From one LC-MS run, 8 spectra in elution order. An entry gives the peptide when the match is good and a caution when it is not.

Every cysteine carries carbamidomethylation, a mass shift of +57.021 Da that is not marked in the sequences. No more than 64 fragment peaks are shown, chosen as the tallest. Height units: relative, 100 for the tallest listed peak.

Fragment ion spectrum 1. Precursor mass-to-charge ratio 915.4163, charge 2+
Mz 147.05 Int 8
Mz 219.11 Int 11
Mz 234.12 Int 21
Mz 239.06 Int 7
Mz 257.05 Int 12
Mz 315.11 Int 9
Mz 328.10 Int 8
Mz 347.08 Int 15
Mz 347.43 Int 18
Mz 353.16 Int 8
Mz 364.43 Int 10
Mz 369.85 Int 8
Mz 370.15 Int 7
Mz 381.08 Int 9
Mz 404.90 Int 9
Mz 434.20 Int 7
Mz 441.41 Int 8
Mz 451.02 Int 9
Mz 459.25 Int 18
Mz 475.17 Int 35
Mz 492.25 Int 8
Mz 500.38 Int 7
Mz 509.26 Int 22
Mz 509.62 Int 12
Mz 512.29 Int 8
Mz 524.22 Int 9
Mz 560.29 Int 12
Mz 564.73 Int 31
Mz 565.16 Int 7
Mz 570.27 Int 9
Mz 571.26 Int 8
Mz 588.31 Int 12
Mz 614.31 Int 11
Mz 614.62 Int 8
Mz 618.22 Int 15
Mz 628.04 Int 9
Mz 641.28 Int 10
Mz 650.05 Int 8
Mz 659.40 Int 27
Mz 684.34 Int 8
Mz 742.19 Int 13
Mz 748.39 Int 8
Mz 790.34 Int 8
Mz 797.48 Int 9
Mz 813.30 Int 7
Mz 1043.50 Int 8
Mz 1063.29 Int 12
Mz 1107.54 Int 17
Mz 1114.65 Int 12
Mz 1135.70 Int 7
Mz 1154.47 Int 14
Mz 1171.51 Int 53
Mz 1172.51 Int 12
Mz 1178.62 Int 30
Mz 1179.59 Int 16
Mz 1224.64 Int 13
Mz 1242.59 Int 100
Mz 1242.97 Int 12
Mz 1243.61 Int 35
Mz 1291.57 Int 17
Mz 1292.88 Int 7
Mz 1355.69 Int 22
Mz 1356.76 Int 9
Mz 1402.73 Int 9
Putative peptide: M(+15.99)TSSCCVTNNLQASLK
Confidence: 0.60
Marked peaks: y1 147.05, y3 347.43, b5-H2O 565.16, y6 659.40, b10-NH3 1154.47, b10 1171.51, b10 isotope 1172.51

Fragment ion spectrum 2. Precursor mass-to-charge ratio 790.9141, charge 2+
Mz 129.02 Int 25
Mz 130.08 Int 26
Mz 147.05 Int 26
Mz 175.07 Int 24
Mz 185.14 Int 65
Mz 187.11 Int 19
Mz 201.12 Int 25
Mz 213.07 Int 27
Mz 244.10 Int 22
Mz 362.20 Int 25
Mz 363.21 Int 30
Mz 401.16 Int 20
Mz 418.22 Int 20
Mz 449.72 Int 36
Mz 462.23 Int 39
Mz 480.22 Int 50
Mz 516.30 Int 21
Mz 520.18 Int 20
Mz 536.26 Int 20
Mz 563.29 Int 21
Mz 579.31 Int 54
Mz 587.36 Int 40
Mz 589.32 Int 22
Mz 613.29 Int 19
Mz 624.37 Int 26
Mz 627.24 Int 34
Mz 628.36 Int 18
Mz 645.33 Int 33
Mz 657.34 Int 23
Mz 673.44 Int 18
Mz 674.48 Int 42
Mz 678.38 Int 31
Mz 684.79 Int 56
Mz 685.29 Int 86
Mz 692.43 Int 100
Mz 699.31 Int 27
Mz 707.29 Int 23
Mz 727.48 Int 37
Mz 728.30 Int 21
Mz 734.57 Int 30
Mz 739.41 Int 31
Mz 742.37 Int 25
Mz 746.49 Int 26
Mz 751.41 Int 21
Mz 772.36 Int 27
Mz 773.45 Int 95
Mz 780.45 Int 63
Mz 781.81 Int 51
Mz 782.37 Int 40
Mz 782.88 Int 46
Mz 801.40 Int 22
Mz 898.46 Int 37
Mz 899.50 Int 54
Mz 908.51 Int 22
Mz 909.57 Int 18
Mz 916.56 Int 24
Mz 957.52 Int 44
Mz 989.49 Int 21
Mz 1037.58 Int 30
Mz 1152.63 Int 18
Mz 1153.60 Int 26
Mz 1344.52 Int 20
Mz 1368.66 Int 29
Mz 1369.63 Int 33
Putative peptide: IVDTDEKGVYVSGAK
Confidence: 0.99
Theoretical neutral mass: 1579.8094 Da | Precursor error: +2.7 ppm | Source protein: Vinylacetyl-CoA Delta-isomerase (Nmar_0207, A9A1Y2) | Protein positions: 176-190
Marked peaks: y1-NH3 130.08, y1 147.05, a2 185.14, y2-NH3 201.12, b2 213.07, y4 362.20, a4 or b7^2 401.16, a5 516.30, y6 624.37, y12^2 627.24, b6 673.44, y13^2 685.29, y14^2 734.57, y8 780.45, prec-H2O^2 781.81, b7 801.40, y9 908.51, b9 957.52, y10 1037.58, y11 1152.63, y13 1368.66

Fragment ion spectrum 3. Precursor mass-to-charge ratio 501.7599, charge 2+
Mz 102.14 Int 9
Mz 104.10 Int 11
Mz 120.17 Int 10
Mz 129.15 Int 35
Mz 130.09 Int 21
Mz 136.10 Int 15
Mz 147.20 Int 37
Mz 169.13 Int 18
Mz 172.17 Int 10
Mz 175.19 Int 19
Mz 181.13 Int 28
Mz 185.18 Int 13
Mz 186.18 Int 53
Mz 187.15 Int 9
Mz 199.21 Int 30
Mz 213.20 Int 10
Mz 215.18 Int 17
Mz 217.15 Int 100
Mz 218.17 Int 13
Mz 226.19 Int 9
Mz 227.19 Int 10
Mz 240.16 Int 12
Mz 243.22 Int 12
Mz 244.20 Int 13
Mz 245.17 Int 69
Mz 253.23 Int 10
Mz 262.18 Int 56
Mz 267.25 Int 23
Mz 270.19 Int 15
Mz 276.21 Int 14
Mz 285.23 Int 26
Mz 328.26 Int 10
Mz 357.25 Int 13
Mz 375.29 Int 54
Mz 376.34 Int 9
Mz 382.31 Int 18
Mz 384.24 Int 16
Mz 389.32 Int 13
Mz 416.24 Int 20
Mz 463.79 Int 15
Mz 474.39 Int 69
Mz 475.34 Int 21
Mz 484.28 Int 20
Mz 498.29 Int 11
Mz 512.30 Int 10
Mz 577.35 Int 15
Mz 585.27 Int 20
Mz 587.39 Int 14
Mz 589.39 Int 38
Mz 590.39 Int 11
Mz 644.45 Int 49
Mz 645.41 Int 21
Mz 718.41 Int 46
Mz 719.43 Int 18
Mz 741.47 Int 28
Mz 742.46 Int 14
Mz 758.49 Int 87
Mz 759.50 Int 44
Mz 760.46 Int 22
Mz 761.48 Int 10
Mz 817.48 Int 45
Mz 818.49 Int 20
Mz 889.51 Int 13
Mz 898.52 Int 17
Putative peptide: DENGIVIDK
Confidence: 0.99
Theoretical neutral mass: 1001.5029 Da | Precursor error: +2.3 ppm | Source protein: LTD domain-containing protein (Nmar_0616, A9A383) | Protein positions: 111-119
Marked peaks: y1-H2O 129.15, y1 147.20, a2 217.15, b2-H2O 227.19, y2-H2O 244.20, b2 245.17, y2 262.18, y3-H2O 357.25, y3 375.29, y3 isotope 376.34, b4 416.24, y4 474.39, y4 isotope 475.34, b5-NH3 512.30, y5 587.39, y6 644.45, y6 isotope 645.41, b7 741.47, b7 isotope 742.46, y7 758.49, y7 isotope 759.50

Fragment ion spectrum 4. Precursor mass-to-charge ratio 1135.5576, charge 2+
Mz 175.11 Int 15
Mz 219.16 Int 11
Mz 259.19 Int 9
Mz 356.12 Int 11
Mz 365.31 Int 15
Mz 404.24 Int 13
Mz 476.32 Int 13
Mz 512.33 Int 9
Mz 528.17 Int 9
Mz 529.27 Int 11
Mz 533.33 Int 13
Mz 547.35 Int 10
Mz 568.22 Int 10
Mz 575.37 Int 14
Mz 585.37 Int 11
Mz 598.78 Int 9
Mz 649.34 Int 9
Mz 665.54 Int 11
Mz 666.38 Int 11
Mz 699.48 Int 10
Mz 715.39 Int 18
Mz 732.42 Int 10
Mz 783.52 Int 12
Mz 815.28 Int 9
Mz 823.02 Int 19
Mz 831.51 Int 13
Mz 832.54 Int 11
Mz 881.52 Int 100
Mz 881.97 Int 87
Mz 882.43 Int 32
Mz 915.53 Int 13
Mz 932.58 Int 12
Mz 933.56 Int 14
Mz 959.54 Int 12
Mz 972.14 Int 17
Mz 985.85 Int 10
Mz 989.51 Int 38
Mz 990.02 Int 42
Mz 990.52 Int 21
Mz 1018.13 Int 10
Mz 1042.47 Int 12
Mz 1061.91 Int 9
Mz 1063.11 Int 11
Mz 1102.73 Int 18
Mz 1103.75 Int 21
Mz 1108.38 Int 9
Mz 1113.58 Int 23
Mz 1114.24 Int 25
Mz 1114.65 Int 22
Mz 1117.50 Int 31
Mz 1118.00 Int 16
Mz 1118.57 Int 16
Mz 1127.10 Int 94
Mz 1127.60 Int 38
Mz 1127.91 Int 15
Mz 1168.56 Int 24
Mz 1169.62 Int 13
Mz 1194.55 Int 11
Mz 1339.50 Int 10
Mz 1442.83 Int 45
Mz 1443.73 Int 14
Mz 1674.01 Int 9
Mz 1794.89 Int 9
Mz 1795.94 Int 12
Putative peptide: YETDRYPNEAVTGAQVTVTR
Confidence: 0.99
Theoretical neutral mass: 2269.0975 Da | Precursor error: +1.4 ppm | Source protein: Small ribosomal subunit protein eS8 (rps8e, A9A203) | Protein positions: 27-46
Marked peaks: y1 175.11, y2-NH3 259.19, y4 476.32, y5 575.37, b5 665.54, y8 831.51, y16^2 881.52, y9-NH3 915.53, y9 932.58, y18^2 989.51, y11 1102.73, b9 1168.56, b9 isotope 1169.62, y14 1442.83, y14 isotope 1443.73, b16 1794.89, b16 isotope 1795.94

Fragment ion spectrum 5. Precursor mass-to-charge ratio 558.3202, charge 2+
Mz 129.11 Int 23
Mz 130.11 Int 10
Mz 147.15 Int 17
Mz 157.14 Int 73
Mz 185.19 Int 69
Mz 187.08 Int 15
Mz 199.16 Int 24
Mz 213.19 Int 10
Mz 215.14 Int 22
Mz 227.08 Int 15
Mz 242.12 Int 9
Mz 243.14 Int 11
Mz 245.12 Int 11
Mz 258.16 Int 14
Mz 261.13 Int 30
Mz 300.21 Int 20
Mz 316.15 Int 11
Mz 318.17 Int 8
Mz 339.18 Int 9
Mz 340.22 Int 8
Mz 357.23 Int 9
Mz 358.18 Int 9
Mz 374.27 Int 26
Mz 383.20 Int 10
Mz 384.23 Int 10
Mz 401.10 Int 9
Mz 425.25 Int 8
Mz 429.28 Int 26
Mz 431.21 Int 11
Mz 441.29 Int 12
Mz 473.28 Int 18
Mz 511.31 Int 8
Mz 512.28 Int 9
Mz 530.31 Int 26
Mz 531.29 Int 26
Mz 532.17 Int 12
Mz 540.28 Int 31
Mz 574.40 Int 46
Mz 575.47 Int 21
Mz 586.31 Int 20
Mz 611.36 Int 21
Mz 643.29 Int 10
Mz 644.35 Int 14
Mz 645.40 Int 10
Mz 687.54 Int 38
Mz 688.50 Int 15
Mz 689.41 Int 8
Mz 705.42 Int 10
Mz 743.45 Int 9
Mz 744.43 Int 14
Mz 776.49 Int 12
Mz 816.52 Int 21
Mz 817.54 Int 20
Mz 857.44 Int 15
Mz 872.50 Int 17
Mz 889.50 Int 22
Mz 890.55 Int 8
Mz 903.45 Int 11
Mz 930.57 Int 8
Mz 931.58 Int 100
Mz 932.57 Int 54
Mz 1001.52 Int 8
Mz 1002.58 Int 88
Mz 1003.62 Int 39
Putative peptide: IADEITVLNK
Confidence: 0.99
Theoretical neutral mass: 1114.6234 Da | Precursor error: +2.2 ppm | Source protein: IMP biosynthesis enzyme PurP domain protein (Nmar_0770, A9A5F5) | Protein positions: 59-68
Marked peaks: y1-H2O 129.11, y1 147.15, a2 157.14, b2 185.19, y2-H2O 243.14, y2 261.13, b3 300.21, y3-NH3 357.23, y3 374.27, b4 429.28, y4 473.28, y5 574.40, y5 isotope 575.47, b6 643.29, y6 687.54, y6 isotope 688.50, y7 816.52, y8 931.58, y8 isotope 932.57, y9 1002.58, y9 isotope 1003.62

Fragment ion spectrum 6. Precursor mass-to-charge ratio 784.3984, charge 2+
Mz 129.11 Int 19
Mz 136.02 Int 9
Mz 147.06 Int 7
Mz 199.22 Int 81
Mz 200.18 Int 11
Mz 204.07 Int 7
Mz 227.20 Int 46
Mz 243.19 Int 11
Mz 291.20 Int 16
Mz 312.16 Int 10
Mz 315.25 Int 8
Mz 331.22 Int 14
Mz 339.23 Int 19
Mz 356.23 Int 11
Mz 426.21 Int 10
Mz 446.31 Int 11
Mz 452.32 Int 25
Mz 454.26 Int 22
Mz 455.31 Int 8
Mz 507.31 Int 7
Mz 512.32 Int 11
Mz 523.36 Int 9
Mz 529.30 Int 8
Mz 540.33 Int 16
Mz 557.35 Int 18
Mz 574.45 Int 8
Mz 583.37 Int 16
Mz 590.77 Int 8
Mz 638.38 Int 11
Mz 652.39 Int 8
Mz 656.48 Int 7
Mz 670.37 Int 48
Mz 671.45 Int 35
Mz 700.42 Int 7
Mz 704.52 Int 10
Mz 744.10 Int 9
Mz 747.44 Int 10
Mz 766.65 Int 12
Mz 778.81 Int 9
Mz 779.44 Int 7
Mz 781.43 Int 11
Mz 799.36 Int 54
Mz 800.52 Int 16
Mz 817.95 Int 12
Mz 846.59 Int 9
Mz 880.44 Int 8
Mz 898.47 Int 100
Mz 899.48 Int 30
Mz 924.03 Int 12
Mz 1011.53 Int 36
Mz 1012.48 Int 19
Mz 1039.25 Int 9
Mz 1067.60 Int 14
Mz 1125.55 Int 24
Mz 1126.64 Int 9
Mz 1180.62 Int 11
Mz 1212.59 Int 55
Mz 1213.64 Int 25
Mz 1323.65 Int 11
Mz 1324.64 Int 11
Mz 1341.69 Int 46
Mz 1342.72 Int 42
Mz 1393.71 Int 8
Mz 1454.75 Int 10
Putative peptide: LLESNIVESEYSGK
Confidence: 0.99
Theoretical neutral mass: 1566.7777 Da | Precursor error: +2.9 ppm | Source protein: Transcriptional regulator, TrmB (Nmar_1326, A9A2I3) | Protein positions: 117-130
Marked peaks: y1-H2O 129.11, Imm-Y 136.02, y1 147.06, a2 199.22, y2 204.07, b2 227.20, y3 291.20, b3-NH3 339.23, b3 356.23, b4-NH3 426.21, y4 454.26, y4 isotope 455.31, a5 529.30, b5-NH3 540.33, b5 557.35, y5 583.37, b6-H2O 652.39, y6 or b6 670.37, y7-H2O 781.43, y7 799.36, y7 isotope 800.52, y8 898.47, y8 isotope 899.48, y9 1011.53, y9 isotope 1012.48, y10 1125.55, y10 isotope 1126.64, y11 1212.59, y11 isotope 1213.64, y12-H2O 1323.65, y12-NH3 1324.64, y12 1341.69, y12 isotope 1342.72, a13 1393.71, y13 1454.75

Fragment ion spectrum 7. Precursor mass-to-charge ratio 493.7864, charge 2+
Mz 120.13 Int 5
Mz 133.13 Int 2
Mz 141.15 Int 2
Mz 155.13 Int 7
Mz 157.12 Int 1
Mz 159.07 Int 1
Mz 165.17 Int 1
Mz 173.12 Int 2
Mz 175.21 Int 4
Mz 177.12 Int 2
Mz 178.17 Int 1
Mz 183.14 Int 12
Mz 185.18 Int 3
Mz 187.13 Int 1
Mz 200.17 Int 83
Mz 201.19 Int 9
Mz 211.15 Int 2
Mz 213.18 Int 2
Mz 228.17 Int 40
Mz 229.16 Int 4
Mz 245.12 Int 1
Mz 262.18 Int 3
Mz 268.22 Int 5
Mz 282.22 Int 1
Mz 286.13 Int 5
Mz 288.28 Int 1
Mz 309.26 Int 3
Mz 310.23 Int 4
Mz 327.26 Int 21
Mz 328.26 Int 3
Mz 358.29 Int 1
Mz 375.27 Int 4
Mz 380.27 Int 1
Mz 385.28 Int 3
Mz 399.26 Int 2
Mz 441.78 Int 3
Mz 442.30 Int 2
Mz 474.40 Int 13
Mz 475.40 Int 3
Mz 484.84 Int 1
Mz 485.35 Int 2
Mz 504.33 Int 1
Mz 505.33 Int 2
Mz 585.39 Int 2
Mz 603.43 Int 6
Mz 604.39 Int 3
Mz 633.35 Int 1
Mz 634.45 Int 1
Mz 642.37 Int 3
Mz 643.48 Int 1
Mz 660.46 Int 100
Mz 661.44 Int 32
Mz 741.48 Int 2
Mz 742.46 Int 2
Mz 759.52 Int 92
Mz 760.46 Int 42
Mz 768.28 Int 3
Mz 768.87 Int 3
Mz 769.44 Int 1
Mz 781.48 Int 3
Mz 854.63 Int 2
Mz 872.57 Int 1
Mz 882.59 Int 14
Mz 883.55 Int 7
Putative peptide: NLVGEVISR
Confidence: 0.99
Theoretical neutral mass: 985.5556 Da | Precursor error: +2.6 ppm | Source protein: Nucleoside diphosphate kinase (ndk, A9A2Z6) | Protein positions: 17-25
Marked peaks: y1 175.21, a2 200.17, b2 228.17, y2 262.18, b3-H2O 309.26, b3-NH3 310.23, b3 327.26, y3 375.27, y4 474.40, y4 isotope 475.40, y5 603.43, y5 isotope 604.39, y6-H2O 642.37, y6 660.46, y6 isotope 661.44, y7 759.52, y7 isotope 760.46

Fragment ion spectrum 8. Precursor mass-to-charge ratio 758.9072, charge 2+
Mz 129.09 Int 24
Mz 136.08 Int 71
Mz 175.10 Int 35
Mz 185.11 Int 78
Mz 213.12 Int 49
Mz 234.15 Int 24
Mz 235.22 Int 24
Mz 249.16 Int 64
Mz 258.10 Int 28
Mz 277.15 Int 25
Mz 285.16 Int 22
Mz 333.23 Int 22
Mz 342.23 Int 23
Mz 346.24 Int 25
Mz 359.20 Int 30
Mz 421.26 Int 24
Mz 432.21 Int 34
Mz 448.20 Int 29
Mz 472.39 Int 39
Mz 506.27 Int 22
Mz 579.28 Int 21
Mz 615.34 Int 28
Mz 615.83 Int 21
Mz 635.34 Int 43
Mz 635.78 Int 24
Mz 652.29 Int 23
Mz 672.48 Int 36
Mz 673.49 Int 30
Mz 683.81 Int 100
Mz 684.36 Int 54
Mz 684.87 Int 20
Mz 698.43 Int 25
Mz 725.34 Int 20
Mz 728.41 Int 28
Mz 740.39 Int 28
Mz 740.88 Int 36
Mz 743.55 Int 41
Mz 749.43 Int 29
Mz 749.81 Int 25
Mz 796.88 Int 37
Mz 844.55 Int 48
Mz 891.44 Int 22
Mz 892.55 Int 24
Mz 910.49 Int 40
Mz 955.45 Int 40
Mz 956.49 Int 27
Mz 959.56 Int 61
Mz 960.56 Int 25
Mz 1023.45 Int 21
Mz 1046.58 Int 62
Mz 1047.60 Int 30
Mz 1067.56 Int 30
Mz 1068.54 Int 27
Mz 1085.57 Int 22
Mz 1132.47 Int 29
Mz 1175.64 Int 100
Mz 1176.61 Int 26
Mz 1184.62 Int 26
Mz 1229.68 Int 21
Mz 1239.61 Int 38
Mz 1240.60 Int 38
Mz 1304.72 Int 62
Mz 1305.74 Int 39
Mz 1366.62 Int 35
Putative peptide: VQEHIDYTVVVSK
Confidence: 0.90
Theoretical neutral mass: 1515.7933 Da | Precursor error: +4.3 ppm | Source protein: Copper-binding protein (Nmar_1649, A9A1N0) | Protein positions: 60-72
Marked peaks: y1-H2O 129.09, Imm-Y 136.08, y2 234.15, y3 333.23, y4 432.21, a5 579.28, y6-NH3 615.34, prec-H2O^2 749.81, y8-H2O 892.55, y8 910.49, y9 1023.45, b9-H2O 1067.56, b9 1085.57, b10 1184.62

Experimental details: Sample species: Nitrosopumilus maritimus SCM1. Mid-exponential cells; proteins extracted by modified bead-beating method, trypsin digested; LC-MS/MS on Dionex nanoLC coupled to Thermo Orbitrap Fusion. The enzyme used for digestion was trypsin. Instrument | Orbitrap Fusion. The fragment scans are low resolution (about ±0.5 m/z).